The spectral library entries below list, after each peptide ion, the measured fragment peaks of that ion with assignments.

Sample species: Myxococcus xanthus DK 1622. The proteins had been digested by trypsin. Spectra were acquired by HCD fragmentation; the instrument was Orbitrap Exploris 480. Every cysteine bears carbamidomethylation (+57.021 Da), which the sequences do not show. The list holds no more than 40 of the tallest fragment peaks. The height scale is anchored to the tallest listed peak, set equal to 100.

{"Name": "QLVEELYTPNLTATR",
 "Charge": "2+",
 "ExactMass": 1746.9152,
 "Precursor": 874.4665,
 "productMz": [259.091,323.207,324.191,341.218,347.204,358.160,372.177,448.253,452.251,453.234,460.236,470.264,471.248,500.235,581.296,582.277,599.302,615.301,661.345,694.380,695.362,712.390,772.431,829.457,856.461,857.438,865.460,958.506,976.498,1018.520,1036.542,1089.559,1149.627,1156.692,1278.668,1333.612,1334.655,1389.721,1407.713,1506.778],
 "RelativeIntensity": [14,8,14,26,4,12,6,7,6,10,5,9,7,5,8,17,14,7,5,8,10,11,76,6,13,8,45,4,5,9,100,5,48,5,32,8,6,5,53,35],
 "ann": ["internal-EE","b3-H2O","b3-NH3","b3","y3","internal-VEE","internal-EEL","y4","b4-H2O","b4-NH3","","b4","internal-LVEE","","b5-H2O","b5-NH3","b5","","","b6-H2O","b6-NH3","b6","y7","","","b7-H2O","precursor-H2O++","","b8","","y9","","y10","","y11","","","","y12","y13"]}
Posterior probability: 99%